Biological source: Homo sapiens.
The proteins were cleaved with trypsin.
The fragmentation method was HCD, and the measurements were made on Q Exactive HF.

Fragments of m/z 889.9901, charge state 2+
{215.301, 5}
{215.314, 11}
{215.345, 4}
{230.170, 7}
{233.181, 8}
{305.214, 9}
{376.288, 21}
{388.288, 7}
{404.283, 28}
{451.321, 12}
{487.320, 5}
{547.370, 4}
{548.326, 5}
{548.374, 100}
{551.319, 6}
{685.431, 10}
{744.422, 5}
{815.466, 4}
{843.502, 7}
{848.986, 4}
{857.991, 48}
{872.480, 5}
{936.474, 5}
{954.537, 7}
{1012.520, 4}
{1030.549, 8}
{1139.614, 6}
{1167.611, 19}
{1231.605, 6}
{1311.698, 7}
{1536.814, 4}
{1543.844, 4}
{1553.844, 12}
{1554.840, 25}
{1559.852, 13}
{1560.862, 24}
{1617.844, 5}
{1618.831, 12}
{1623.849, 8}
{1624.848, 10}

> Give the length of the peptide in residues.
Residue count: 10.

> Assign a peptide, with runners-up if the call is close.
1) (+304.21)-VM(+15.99)QEQGTHPK(+304.21) (99%)

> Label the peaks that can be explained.
y1 = 451.321 | y2 = 548.374 | y3 = 685.431 | y5 = 843.502 | b1 = 404.283 | b2 = 551.319 | b5 = 936.474 | b8 = 1231.605 | y6-NH3 = 954.537 | y9-CH4SO = 1311.698 | b2-CH4SO = 487.320 | b4-CH4SO = 744.422 | b5-CH4SO = 872.480 | b7-CH4SO = 1030.549 | b8-CH4SO = 1167.611 | a1 = 376.288 | precursor-CH4SO++ = 857.991 | whole tag = 305.214